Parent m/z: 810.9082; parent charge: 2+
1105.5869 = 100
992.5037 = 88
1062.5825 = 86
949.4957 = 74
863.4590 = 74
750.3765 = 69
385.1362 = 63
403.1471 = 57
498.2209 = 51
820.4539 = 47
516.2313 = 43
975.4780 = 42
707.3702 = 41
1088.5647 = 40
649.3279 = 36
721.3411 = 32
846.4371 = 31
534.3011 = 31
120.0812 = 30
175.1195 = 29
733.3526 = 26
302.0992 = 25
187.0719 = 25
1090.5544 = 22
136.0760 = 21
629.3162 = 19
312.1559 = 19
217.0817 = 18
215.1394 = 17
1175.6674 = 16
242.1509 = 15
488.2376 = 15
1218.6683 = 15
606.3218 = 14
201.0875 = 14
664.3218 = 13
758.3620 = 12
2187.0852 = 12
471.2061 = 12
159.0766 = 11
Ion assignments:
| m/z | ion |
|---|---|
| 175.1195 | y1 +R |
| 534.3011 | y4 +TSK(+43.01) |
| 649.3279 | y5 +D |
| 750.3765 | y6 +T |
| 863.4590 | y7 +L |
| 992.5037 | y8 +E |
| 1105.5869 | y9 +L |
| 1218.6683 | y10 +L |
| 187.0719 | b2 +DA |
| 302.0992 | b3 +D |
| 403.1471 | b4 +T |
| 516.2313 | b5 +L |
| 629.3162 | b6 +L |
| 758.3620 | b7 +E |
| 733.3526 | y6-NH3 |
| 846.4371 | y7-NH3 |
| 975.4780 | y8-NH3 |
| 488.2376 | y8-NH3^2 |
| 1088.5647 | y9-NH3 |
| 385.1362 | b4-H2O |
| 498.2209 | b5-H2O |
| 159.0766 | a2 |
| 215.1394 | int(TL) |
| 217.0817 | int(DT) |
Candidate peptides:
1) DADTLLELTDTSK(+43.01)R: fairly high, 90%
Formula: C66H113N19O28; Monoisotopic mass: 1619.8002 Da; Matched intensity: 67%; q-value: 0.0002; Residues the ladder does not order: D1-A2, T11-K13

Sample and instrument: The sample was taken from Enterobacter cloacae. Proteolytic enzyme: trypsin. Run on Q Exactive Plus. Multiply charged fragments may be listed at their singly charged m/z, since the data were charge-deconvoluted.